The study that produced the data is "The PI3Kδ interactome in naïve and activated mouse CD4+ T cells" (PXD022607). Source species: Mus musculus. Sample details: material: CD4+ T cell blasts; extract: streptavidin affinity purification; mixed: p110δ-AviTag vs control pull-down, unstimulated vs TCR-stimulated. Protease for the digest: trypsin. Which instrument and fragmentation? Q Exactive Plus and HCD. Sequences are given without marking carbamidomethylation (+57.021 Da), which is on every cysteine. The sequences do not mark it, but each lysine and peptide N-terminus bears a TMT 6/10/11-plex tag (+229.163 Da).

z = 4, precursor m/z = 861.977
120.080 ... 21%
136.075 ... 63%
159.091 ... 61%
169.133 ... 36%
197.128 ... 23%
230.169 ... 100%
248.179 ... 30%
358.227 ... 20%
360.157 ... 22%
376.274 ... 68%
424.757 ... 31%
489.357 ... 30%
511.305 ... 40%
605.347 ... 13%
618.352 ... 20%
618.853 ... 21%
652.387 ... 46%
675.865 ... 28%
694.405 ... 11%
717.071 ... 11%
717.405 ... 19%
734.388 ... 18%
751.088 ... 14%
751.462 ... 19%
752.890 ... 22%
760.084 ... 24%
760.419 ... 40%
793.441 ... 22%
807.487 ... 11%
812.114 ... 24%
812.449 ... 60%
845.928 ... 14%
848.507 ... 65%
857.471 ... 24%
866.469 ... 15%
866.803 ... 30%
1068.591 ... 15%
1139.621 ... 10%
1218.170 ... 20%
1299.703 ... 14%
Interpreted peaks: 376.274 = y(1); 489.357 = y(2); 652.387 = y(3); 848.507 = y(5); 424.757 = y(5)^2; 1068.591 = y(7); 511.305 = b(5)^2; 618.352 = b(7)^2; 675.865 = b(8)^2; 717.071 = b(14)^3; 1139.621 = b(15)^2; 760.084 = b(15)^3; 812.114 = b(17)^3; 866.469 = b(18)^3; 857.471 = precursor-H2O^4; 169.133 = internal PV-CO; 197.128 = internal PV; 360.157 = internal PVM(+31.99); 136.075 = Y immonium; 230.169 = cleaved tag; 618.853 = b(7)^2 M+1; 717.405 = b(14)^3 M+1; 760.419 = b(15)^3 M+1; 812.449 = b(17)^3 M+1; 866.803 = b(18)^3 M+1
Best hit: GYVKDVDDGLKAAEEVGYPVM(+31.99)IK
Estimated confidence: strong
Modifications: dioxidation on M21
Chemical formula: C144[13C]16H258N30[15N]4O46S
Matched intensity: 74%
Cleavages seen: 11 of 22
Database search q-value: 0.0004
Protein: Acetyl-CoA carboxylase 1 (Acaca, Q5SWU9)
Residues: 288-310
Precursor neutral mass: 3443.879 Da
Residues whose order the peaks leave open: G1-D5, V6-D7, G9-E14, P19-V20